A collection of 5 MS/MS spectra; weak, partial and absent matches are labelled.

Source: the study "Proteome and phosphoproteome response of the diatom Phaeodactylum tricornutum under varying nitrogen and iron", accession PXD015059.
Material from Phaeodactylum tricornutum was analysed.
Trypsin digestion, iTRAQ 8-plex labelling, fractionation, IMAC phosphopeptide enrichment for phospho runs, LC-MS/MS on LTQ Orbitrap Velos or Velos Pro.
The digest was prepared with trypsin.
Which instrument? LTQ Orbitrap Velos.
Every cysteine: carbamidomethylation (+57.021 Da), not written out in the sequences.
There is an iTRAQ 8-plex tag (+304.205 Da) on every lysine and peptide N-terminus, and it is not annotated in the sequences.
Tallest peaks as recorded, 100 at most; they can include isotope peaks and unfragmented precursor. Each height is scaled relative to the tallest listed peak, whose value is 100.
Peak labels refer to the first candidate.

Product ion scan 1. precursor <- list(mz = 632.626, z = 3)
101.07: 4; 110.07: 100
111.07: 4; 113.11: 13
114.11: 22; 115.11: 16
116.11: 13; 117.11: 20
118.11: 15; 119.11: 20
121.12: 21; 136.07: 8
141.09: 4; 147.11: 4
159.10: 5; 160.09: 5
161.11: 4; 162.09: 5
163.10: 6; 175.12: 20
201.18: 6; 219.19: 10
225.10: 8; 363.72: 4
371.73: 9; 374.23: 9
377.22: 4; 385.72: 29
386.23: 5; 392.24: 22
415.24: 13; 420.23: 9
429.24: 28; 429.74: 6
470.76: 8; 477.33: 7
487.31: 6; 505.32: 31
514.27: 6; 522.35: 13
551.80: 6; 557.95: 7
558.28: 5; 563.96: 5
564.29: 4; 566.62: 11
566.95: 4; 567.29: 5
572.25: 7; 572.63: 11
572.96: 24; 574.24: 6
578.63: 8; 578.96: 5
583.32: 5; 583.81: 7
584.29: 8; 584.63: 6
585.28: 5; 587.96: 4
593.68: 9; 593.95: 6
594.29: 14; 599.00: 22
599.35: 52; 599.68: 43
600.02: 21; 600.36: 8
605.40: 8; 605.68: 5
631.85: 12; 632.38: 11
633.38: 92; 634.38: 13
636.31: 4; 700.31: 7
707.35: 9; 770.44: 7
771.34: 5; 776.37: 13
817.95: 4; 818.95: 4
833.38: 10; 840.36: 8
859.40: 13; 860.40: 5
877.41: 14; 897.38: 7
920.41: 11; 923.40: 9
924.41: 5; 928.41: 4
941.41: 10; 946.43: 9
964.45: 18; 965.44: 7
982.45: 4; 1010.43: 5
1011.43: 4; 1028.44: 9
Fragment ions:
Q immonium	101.07
H immonium	110.07
H immonium isotope	111.07
reporter ion	113.11
reporter ion	114.11
reporter ion	115.11
reporter ion	116.11
reporter ion	117.11
reporter ion	118.11
reporter ion	119.11
reporter ion	121.12
Y immonium	136.07
y_1	175.12
b_4++	385.72
b_4++ isotope	386.23
b_1	392.24
b_5-H2O++	420.23
b_5++	429.24
b_5++ isotope	429.74
b_6-H2O++	470.76
a_2	477.33
b_2-H2O	487.31
b_2	505.32
b_7-H3PO4++	514.27
y_4	572.25
a_3	605.40
y_5	700.31
y_6-CH4SO	707.35
b_4	770.44
y_6	771.34
y_7-H3PO4	840.36
y_8-H3PO4	941.41
y_9-H3PO4	1028.44
Potential peptides:
  SLQHSTS(+79.97)AQSM(+15.99)YR, probability 80%
  SLQHST(+79.97)SAQSM(+15.99)YR, probability 15%
Taxon: Phaeodactylum tricornutum | Measured neutral mass: 1894.856 Da

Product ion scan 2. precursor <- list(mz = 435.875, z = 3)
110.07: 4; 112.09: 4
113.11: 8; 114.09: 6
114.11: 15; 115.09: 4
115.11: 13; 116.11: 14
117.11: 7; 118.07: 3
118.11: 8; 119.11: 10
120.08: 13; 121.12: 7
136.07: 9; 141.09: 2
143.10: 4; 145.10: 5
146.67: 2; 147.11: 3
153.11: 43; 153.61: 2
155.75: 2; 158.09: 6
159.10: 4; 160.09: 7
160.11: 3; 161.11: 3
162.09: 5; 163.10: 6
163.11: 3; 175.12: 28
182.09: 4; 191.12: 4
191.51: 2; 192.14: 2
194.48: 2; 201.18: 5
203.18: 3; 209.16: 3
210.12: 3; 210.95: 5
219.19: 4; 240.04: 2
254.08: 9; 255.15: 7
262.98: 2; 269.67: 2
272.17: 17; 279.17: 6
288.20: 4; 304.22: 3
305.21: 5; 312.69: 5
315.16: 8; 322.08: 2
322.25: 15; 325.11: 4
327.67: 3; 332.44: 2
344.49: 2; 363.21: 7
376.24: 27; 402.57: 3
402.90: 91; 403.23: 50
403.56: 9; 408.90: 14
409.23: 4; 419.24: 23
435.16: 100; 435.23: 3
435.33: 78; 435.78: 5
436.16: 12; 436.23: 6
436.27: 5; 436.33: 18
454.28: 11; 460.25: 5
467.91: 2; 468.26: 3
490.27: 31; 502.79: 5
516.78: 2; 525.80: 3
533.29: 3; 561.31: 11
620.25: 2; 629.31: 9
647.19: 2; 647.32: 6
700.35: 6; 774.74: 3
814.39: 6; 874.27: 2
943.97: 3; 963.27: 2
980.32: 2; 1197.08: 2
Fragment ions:
R-NH3 immonium	112.09
reporter ion	113.11
reporter ion	114.11
reporter ion	115.11
reporter ion	116.11
reporter ion	117.11
reporter ion	118.11
reporter ion	119.11
reporter ion	121.12
y_1-NH3	158.09
y_1	175.12
y_3++	210.12
y_2-NH3	255.15
y_2	272.17
tag ion	305.21
b_1	376.24
y_3	419.24
y_4	490.27
y_5	561.31
b_4-H3PO4	647.32
Potential peptides:
  ASS(+79.97)DAAFPR, probability 60%
  AS(+79.97)SDAAFPR, probability 40%
Taxon: Phaeodactylum tricornutum | Measured neutral mass: 1304.603 Da

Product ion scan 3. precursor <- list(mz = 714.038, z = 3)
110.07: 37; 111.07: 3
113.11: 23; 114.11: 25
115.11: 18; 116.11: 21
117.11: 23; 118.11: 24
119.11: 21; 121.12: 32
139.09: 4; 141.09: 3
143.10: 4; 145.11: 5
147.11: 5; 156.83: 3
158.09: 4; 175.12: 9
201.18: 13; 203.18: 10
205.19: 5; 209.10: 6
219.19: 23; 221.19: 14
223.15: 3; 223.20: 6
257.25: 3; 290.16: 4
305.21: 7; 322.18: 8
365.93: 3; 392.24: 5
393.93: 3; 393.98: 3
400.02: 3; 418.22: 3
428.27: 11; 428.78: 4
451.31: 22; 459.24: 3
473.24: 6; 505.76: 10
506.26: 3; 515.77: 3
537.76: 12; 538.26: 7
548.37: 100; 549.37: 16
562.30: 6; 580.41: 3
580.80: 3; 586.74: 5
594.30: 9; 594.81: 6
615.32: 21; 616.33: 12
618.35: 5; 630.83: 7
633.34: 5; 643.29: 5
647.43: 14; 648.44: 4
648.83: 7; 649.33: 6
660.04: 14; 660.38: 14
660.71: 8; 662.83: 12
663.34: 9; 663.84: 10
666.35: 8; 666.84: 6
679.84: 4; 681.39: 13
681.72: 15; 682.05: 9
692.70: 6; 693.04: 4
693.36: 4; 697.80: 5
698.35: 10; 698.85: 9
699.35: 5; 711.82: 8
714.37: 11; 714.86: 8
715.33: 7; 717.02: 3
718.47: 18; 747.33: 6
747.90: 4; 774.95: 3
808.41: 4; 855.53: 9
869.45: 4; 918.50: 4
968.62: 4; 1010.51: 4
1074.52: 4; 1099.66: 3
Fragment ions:
H immonium	110.07
H immonium isotope	111.07
reporter ion	113.11
reporter ion	114.11
reporter ion	115.11
reporter ion	116.11
reporter ion	117.11
reporter ion	118.11
reporter ion	119.11
reporter ion	121.12
int(HA)	209.10
tag ion	305.21
int(LHA)	322.18
b_1	392.24
y_5++	428.27
y_5++ isotope	428.78
y_1	451.31
b_6-H3PO4++	473.24
b_7-H3PO4++	537.76
b_7-H3PO4++ isotope	538.26
y_2	548.37
y_2 isotope	549.37
b_7++	586.74
b_8-H3PO4++	594.30
b_8++	643.29
y_3	647.43
y_3 isotope	648.44
b_9-H3PO4++	662.83
b_9-H3PO4++ isotope	663.34
b_9-H3PO4++ 2nd isotope	663.84
p-H3PO4+++	681.39
p-H3PO4+++ isotope	681.72
p-H3PO4+++ 2nd isotope	682.05
p-CH4SO+++	692.70
b_10-H3PO4++	698.35
b_10-H3PO4++ isotope	698.85
b_10-H3PO4++ 2nd isotope	699.35
b_9++	711.82
y_4	718.47
b_10++	747.33
b_11-H3PO4++	747.90
b_5-H3PO4	808.41
y_5	855.53
y_6	968.62
b_7-H3PO4	1074.52
Potential peptides:
  SM(+15.99)SS(+79.97)LHELHAVPK, probability 50%
  SM(+15.99)S(+79.97)SLHELHAVPK, probability 45%
Taxon: Phaeodactylum tricornutum | Measured neutral mass: 2139.092 Da

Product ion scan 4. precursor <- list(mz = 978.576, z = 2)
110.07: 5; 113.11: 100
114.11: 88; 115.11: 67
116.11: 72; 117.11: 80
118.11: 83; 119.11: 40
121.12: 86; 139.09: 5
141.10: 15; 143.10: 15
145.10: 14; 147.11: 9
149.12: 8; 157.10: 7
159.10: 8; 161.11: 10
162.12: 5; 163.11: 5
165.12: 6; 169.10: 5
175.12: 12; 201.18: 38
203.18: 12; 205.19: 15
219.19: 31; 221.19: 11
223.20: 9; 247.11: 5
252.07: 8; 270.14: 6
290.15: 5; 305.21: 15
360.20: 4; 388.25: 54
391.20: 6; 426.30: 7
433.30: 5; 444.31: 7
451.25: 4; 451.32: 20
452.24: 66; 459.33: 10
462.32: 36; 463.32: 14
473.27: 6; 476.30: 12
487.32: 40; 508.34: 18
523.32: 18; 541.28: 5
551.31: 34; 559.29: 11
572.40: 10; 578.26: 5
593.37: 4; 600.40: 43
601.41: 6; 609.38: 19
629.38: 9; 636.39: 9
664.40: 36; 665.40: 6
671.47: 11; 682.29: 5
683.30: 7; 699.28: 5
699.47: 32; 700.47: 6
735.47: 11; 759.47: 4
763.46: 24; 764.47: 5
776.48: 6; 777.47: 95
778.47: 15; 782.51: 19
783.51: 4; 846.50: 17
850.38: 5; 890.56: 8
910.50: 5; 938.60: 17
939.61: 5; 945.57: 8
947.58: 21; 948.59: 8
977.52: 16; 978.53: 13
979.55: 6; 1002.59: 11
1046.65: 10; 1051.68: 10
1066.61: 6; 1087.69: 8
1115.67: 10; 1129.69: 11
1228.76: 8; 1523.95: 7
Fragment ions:
reporter ion	113.11
reporter ion	114.11
reporter ion	115.11
reporter ion	116.11
reporter ion	117.11
reporter ion	118.11
reporter ion	119.11
reporter ion	121.12
int(PAT)	270.14
tag ion	305.21
y_1-H2O	433.30
y_1	451.32
b_1	452.24
b_2-CH4SO	487.32
y_2	508.34
a_2	523.32
b_2	551.31
b_3-CH4SO	600.40
y_3	609.38
a_3	636.39
b_3	664.40
b_4-CH4SO	699.47
b_4-CH4SO isotope	700.47
a_4	735.47
y_5-H2O	759.47
b_4	763.46
b_4 isotope	764.47
y_5	777.47
y_5 isotope	778.47
b_5-CH4SO	846.50
y_6	890.56
b_5	910.50
b_6-CH4SO	945.57
y_7	947.58
y_7 isotope	948.59
b_7-CH4SO	1002.59
y_8	1046.65
b_7	1066.61
b_8-CH4SO	1115.67
y_9-CH4SO	1129.69
y_10-CH4SO	1228.76
Potential peptides:
  M(+15.99)VIVM(+15.99)VGLPATGK, probability 99%
PTMs: oxidation on M1 and oxidation on M5 | Taxon: Phaeodactylum tricornutum | Measured neutral mass: 1955.137 Da

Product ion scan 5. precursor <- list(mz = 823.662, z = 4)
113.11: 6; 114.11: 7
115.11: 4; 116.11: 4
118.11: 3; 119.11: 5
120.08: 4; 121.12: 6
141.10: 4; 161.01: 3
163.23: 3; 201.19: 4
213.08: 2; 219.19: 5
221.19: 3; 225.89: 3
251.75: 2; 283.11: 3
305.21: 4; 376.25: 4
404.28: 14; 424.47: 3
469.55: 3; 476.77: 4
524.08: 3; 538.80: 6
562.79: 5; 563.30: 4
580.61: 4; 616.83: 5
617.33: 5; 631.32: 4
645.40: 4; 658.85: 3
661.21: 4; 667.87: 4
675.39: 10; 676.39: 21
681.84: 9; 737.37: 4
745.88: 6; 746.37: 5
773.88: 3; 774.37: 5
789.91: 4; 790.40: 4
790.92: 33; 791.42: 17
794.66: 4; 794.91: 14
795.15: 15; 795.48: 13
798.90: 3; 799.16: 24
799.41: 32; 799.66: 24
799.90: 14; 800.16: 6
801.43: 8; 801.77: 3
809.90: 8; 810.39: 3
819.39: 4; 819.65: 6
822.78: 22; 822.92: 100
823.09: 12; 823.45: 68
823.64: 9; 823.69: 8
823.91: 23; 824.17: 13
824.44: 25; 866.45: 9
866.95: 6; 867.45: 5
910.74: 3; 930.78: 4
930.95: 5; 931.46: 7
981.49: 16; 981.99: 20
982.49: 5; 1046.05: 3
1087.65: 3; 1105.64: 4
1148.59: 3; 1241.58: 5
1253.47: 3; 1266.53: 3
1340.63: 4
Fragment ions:
reporter ion	113.11
reporter ion	114.11
reporter ion	115.11
reporter ion	116.11
reporter ion	118.11
reporter ion	119.11
reporter ion	121.12
tag ion	305.21
b_1	404.28
y_5++	476.77
y_7++	562.79
y_8++	631.32
y_9++	681.84
y_10-NH3++	737.37
y_10++	745.88
y_16+++	746.37
p-H3PO4++++	799.16
p-H3PO4++++ isotope	799.41
p-H3PO4++++ 2nd isotope	799.66
y_11++	809.90
p-NH3++++	819.39
y_12++	866.45
y_12++ isotope	866.95
y_12++ 2nd isotope	867.45
y_13++	930.95
y_13++ isotope	931.46
y_14++	981.49
y_14++ isotope	981.99
Potential peptides:
  VGLANES(+79.97)FQTELQQTHGDETDRK, probability 90%
PTMs: phosphorylation on S7 | Taxon: Phaeodactylum tricornutum | Measured neutral mass: 3290.619 Da